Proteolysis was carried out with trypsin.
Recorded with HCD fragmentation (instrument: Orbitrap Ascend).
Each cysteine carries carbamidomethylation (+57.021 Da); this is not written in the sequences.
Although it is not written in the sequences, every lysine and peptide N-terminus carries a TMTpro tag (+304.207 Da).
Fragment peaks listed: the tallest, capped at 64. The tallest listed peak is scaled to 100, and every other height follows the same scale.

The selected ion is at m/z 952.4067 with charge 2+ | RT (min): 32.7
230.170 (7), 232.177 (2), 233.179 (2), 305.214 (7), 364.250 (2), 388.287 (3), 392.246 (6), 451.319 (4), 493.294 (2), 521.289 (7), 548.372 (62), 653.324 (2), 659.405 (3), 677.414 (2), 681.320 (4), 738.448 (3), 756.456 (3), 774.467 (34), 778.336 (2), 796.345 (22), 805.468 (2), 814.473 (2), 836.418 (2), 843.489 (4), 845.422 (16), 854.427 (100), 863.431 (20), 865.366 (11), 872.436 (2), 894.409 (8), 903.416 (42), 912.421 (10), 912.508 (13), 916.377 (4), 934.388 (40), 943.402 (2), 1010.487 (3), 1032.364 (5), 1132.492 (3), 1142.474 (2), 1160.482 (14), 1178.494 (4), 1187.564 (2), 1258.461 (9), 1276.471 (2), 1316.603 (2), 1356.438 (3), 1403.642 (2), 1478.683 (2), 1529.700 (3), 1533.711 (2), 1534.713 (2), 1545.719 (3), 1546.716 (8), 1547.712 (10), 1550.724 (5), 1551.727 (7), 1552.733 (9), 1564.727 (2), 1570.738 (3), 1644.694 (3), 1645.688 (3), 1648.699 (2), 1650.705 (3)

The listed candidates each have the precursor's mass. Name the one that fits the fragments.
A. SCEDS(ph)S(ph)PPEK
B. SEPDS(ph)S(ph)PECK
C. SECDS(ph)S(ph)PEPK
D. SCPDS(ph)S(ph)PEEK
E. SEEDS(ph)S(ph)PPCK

SECDS(ph)S(ph)PEPK, choice C.

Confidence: almost certain
Fragment annotation:
- 305.21: intact tag
- 364.25: a1
- 392.25: b1
- 451.32: y1
- 493.29: a2
- 521.29: b2
- 548.37: y2
- 653.32: a3
- 659.41: y3-H2O
- 677.41: y3
- 681.32: b3
- 756.46: y4-H2O
- 774.47: y4
- 778.34: b4-H2O
- 796.35: b4
- 843.49: y5-H3PO4
- 865.37: b5-H3PO4
- 903.42: precursor-H3PO4++
- 943.40: precursor-H2O++
- 1010.49: y6-H3PO4
- 1032.36: b6-H3PO4
- 1258.46: b8-H3PO4
- 1356.44: b8